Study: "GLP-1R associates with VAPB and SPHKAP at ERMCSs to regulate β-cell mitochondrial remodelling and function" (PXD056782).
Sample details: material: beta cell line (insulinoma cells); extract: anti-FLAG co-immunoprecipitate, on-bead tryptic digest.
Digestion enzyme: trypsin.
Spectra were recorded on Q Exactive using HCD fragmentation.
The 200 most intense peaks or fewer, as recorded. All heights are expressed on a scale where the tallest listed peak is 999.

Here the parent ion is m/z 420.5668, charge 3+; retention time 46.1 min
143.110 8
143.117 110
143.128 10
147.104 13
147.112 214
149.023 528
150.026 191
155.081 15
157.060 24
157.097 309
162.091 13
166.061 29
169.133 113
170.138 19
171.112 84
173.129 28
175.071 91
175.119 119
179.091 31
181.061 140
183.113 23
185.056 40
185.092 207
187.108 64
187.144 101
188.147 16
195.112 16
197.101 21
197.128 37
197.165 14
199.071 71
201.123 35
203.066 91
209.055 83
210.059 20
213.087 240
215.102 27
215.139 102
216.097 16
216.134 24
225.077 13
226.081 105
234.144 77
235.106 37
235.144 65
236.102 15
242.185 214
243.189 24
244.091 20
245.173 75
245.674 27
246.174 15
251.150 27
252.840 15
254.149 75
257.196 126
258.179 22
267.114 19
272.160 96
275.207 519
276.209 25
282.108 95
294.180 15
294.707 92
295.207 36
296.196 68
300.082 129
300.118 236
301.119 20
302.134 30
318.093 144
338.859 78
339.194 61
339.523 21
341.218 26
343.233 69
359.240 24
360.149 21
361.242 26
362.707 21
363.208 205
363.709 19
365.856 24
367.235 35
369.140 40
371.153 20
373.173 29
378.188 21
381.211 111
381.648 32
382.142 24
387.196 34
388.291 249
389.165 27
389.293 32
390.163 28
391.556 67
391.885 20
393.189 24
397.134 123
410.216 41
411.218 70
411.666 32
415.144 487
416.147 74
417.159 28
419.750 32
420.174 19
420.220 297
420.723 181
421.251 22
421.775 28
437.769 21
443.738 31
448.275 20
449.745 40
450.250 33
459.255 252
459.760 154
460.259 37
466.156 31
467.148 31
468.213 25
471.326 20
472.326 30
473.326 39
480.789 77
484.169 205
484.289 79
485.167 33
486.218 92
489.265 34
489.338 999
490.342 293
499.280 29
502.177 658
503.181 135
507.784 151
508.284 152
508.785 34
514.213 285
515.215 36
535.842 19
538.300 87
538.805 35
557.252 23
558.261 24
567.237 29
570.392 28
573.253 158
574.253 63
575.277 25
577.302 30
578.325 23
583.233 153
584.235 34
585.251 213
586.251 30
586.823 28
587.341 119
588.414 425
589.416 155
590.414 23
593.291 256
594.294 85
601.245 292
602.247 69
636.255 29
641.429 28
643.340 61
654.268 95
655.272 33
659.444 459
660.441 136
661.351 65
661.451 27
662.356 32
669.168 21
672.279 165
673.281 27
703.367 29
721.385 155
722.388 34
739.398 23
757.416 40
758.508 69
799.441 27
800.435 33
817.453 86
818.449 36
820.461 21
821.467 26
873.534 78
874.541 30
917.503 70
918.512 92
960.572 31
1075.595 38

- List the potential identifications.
  SPDSDVAVTLKK (almost certain, 98%)

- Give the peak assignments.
  489.338 is y4, 502.177 is b5, 275.207 is y2, 415.144 is int PDSD, 659.444 is y6, 157.097 is a2, 490.342 is y4 iso1, 601.245 is b6, 514.213 is int PDSDV, 388.291 is y3, 213.087 is int PD, 300.118 is b3, 242.185 is int LK, 147.112 is y1, 585.251 is int PDSDVA, 185.092 is b2, 484.169 is b5-H2O, 672.279 is b7, 573.253 is a6, 583.233 is b6-H2O, 318.093 is int DSD, 660.441 is y6 iso1, 503.181 is b5 iso1, 300.082 is int DSD-H2O, 257.196 is y2-H2O, 143.117 is int VA-CO, 215.139 is int TL, 187.144 is int TL-CO, 272.160 is int AVT, 282.108 is b3-H2O, 654.268 is b7-H2O, 294.707 is y5^2, 203.066 is int DS, 175.071 is int DS-CO, 538.300 is y10^2, 171.112 is int VA, 873.534 is y8, 480.789 is y9^2, 245.173 is y4^2, 254.149 is int AVT-H2O, 416.147 is int PDSD iso1, 343.233 is int TLK, 758.508 is y7, 602.247 is b6 iso1, 391.556 is y11^3, 187.108 is int DV-CO, 574.253 is a6 iso1, 185.056 is int DS-H2O, 369.140 is b4-H2O, 1075.595 is y10, 197.128 is int TL-H2O, 515.215 is int PDSDV iso1, 295.207 is y5^2 iso1, 538.805 is y10^2 iso1, 201.123 is int VT, 584.235 is b6-H2O iso1, 655.272 is b7-H2O iso1, 389.293 is y3 iso1, 960.572 is y9, 586.251 is int PDSDVA iso1, 302.134 is int SDV, 874.541 is y8 iso1, 373.173 is int SDVA, 570.392 is y5-H2O, 417.159 is int DSDV, 586.823 is y11^2, 641.429 is y6-H2O, 173.129 is int VT-CO, 245.674 is y4^2 iso1, 215.102 is int DV, 661.451 is y6 iso2, 673.281 is b7 iso1, 276.209 is y2 iso1, 243.189 is int LK iso1, 183.113 is int VT-H2O, 258.179 is y2-NH3, 471.326 is y4-H2O, 301.119 is b3 iso1, 188.147 is int TL-CO iso1, 246.174 is y4^2 iso2